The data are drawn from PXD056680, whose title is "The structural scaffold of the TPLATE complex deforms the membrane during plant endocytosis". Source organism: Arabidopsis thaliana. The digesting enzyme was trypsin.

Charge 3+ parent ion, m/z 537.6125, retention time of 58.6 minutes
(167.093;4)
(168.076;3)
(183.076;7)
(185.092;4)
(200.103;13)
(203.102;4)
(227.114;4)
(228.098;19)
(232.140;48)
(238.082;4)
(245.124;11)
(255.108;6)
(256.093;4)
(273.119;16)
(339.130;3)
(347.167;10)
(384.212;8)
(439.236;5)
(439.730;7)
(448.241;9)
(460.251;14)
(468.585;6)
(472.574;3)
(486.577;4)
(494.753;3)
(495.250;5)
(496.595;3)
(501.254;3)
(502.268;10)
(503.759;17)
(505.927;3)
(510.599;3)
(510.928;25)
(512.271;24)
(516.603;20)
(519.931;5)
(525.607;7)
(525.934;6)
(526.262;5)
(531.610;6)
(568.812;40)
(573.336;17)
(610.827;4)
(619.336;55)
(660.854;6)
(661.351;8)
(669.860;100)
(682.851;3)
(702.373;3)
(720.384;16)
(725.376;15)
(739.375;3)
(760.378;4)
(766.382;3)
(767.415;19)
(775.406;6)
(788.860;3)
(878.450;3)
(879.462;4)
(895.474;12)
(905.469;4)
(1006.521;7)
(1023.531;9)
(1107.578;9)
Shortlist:
1. (cam)-SQTTLRYFPDGIR (0.35)
Measured neutral mass: 1609.816 Da
Peak identities: {"460.251": "y4", "1023.531": "y8", "512.271": "y8++", "568.812": "y9++", "619.336": "y10++", "669.860": "y11++", "273.119": "b2", "503.759": "y8-NH3++", "610.827": "y10-NH3++", "660.854": "y11-H2O++", "661.351": "y11-NH3++", "725.376": "y12-NH3++", "255.108": "b2-H2O", "256.093": "b2-NH3", "245.124": "a2", "531.610": "p-H2O+++", "185.092": "int TT-H2O", "203.102": "int TT"}